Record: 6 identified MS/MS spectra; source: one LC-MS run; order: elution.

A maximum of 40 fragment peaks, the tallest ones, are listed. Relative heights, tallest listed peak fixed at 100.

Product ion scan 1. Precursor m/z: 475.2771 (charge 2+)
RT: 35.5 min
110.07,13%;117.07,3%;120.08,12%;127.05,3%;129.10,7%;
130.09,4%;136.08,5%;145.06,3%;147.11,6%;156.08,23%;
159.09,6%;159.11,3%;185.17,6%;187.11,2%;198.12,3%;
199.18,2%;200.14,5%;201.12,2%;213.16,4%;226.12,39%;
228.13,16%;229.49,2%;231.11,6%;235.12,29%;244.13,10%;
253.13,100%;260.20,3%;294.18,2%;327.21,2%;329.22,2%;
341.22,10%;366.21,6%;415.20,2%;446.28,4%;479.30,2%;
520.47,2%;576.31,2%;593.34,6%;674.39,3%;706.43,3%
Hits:
1) GSVLNLIPH (prob. 0.99)
Peak assignments: 253.13 y(2) | 226.12 b(3)-H2O | 235.12 y(2)-H2O | 156.08 y(1) | 228.13 internal-LN | 110.07 immonium H | 244.13 b(3) | 341.22 internal-LNL | 593.34 y(5) | 185.17 internal-VL-CO | 366.21 y(3) | 200.14 internal-LN-CO | 213.16 internal-VL | 706.43 y(6) | 145.06 b(2) | 159.11 internal-SV-CO | 117.07 a(2) | 127.05 b(2)-H2O | 479.30 y(4) | 576.31 y(5)-NH3 | 327.21 internal-VLN | 187.11 internal-SV

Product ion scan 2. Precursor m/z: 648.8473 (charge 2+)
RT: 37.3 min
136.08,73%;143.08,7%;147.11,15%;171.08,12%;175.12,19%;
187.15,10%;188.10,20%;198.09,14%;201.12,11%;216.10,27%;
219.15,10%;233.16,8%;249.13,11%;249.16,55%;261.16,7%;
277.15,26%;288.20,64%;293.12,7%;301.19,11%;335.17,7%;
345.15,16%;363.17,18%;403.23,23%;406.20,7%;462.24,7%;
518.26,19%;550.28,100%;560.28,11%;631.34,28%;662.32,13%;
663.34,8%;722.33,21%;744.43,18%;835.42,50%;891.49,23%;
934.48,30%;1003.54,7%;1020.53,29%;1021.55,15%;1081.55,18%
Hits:
1) LYEFILN[+0.9840]DIR (prob. 0.99)
Peak assignments: 136.08 immonium Y | 288.20 y(2) | 249.16 a(2) | 1020.53 y(8) | 631.34 y(5) | 277.15 b(2) | 403.23 y(3) | 891.49 y(7) | 175.12 y(1) | 518.26 y(4) | 744.43 y(6) | 261.16 internal-FI | 293.12 internal-YE | 406.20 b(3)

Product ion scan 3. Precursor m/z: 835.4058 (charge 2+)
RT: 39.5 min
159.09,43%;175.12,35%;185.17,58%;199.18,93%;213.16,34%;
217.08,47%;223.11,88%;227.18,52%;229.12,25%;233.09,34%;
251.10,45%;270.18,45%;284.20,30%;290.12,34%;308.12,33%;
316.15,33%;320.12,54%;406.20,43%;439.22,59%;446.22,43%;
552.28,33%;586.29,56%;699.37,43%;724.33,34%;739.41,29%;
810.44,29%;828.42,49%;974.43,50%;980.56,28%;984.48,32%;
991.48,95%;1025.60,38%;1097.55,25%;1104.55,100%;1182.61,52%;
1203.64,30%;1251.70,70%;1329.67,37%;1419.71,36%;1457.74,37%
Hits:
1) YSSEVLYELFYEK (prob. 0.99)
Peak assignments: 1104.55 y(8) | 991.48 y(7) | 223.11 a(2) | 439.22 y(3) | 185.17 internal-VL-CO | 586.29 y(4) | 320.12 b(3)-H2O | 828.42 y(6) | 217.08 internal-SE | 251.10 b(2) | 406.20 y(6)-NH3++ | 699.37 y(5) | 1419.71 y(11) | 213.16 internal-VL | 233.09 b(2)-H2O | 1203.64 y(9) | 229.12 internal-EV

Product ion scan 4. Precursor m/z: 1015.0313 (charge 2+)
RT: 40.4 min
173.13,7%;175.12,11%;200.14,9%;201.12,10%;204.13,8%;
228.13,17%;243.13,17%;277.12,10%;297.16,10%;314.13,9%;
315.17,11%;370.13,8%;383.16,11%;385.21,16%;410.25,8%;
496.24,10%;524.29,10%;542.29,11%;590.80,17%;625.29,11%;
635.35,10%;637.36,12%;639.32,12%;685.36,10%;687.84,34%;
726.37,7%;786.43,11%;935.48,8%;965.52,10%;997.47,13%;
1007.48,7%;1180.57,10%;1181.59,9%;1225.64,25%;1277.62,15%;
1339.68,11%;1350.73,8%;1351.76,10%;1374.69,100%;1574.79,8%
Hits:
1) NILNSLPPPPWDENGPLR (prob. 0.90)
Peak assignments: 1374.69 y(12) | 687.84 y(12)++ | 228.13 b(2) | 590.80 y(10)++ | 1277.62 y(11) | 639.32 y(11)++ | 637.36 b(6)-H2O | 315.17 internal-LNS | 542.29 b(5) | 175.12 y(1) | 685.36 y(6) | 1180.57 y(10) | 524.29 b(5)-H2O | 201.12 internal-SL | 297.16 internal-LNS-H2O | 200.14 a(2) | 1574.79 y(14) | 173.13 internal-SL-CO

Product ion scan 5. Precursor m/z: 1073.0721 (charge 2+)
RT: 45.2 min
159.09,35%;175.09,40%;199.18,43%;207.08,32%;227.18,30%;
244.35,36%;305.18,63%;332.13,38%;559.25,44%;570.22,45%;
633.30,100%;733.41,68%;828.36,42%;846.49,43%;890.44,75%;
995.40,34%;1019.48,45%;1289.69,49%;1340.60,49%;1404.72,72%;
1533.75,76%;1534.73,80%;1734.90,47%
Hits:
1) LLNASIEDSENLLSELVSAK (prob. 0.90)
Peak assignments: 1533.75 y(14) | 1404.72 y(13) | 733.41 y(7) | 305.18 y(3) | 1289.69 y(12) | 199.18 a(2) | 846.49 y(8) | 227.18 b(2)

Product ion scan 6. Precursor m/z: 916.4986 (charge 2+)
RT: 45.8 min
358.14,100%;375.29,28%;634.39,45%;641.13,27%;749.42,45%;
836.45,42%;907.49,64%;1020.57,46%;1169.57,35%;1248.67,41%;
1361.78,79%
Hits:
1) DNQILDLIASN[+0.9840]NFILK (prob. 0.90)
2) DNQILDLIASNN[+0.9840]FILK (prob. 0.05)
Same sequence; the site is what is uncertain.
Peak assignments (best match): 358.14 b(3) | 1361.78 y(12) | 907.49 y(8) | 1020.57 y(9) | 634.39 y(5) | 749.42 y(6) | 836.45 y(7) | 1248.67 y(11)

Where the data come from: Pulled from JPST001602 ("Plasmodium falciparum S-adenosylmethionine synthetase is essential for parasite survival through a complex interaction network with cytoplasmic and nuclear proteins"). The sample: organism: Plasmodium falciparum; strain: NF54; extract: streptavidin pull-down of biotinylated proteins; method: nanoLC-MS/MS Orbitrap Exploris 480 DDA positive mode. Protease: trypsin. The fragmentation method was HCD.